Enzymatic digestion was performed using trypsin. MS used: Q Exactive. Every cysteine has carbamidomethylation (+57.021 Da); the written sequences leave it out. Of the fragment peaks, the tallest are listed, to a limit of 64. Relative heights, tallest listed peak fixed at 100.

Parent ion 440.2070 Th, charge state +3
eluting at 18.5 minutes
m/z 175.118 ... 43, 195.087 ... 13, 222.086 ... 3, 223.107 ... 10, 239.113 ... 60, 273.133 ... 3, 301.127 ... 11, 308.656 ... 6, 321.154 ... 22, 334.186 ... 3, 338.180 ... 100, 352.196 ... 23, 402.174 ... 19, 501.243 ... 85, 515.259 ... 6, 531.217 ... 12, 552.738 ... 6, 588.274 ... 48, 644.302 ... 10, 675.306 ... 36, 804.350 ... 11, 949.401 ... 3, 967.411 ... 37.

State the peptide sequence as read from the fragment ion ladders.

The uncharged mass of the precursor at m/z 440.2070 (3+) is 1317.599 Da.

y ladder from the C-terminus, baseline water + proton = 19.018:
y1 175.118: +156.100 = R
y2 338.180: +163.062 = Y
y3 501.243: +163.063 = Y
y4 588.274: +87.031 = S
y5 675.306: +87.032 = S
y6 804.350: +129.044 = E
y7 967.411: +163.061 = Y
Interval from the last y ion to the full peptide (MH+): 351.20 = unidentified residues

Take a proton (1.007) as the start and read the b series from the N-terminus:
b ion 352.196: +351.189 = unidentified residues
b ion 515.259: +163.063 = Y
b ion 644.302: +129.043 = E

Putting the steps together: {351.189}YESSYYR. This is not a full sequence.

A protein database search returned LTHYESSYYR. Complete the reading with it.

LTH accounts for the 351.189 gap (calc. 351.191).
Peptide mass: 1317.599 Da (calculated).

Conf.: 0.99
Labelled peaks: 338.180 (y2), 501.243 (y3), 239.113 (int TH), 588.274 (y4), 175.118 (y1), 967.411 (y7), 675.306 (y5), 352.196 (b3), 321.154 (y2-17), 402.174 (int THY), 531.217 (int THYE), 804.350 (y6), 301.127 (int HY), 644.302 (b5), 552.738 (y8^2), 515.259 (b4), 334.186 (b3-18), 949.401 (y7-18), 273.133 (int HY-28)